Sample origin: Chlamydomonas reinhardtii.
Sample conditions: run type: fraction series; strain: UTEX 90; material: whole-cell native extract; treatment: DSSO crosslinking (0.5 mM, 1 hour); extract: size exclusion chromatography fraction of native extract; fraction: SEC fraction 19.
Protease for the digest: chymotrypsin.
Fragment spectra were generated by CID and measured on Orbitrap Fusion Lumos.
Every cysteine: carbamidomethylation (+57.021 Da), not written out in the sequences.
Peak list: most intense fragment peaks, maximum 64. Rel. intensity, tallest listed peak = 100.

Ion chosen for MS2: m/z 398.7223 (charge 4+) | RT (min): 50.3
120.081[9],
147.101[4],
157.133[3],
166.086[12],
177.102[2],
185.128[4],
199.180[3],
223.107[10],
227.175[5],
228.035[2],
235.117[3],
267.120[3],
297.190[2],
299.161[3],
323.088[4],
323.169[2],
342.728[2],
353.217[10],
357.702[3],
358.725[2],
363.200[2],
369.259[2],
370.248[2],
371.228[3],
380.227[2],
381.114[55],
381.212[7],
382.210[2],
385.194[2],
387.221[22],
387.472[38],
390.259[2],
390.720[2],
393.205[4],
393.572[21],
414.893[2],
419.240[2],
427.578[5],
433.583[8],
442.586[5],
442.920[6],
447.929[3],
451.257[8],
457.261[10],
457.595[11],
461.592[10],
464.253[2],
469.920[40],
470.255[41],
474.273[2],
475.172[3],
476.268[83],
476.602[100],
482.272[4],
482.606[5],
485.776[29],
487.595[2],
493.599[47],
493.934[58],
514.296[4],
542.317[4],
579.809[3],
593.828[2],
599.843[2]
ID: LAIHLQRDIHTAGF
Conf.: low
Other contenders: none
Peak assignments: 120.081 Imm-F | 157.133 a2 | 166.086 y1 | 185.128 b2 | 223.107 y2 | 323.169 y6^2+ | 433.583 b11^3+ | 457.261 b12^3+ | 457.595 b12^3+ isotope | 469.920 y12^3+ | 470.255 y12^3+ isotope | 474.273 b8^2+ | 476.268 b13^3+ | 476.602 b13^3+ isotope | 493.599 y13^3+ | 493.934 y13^3+ isotope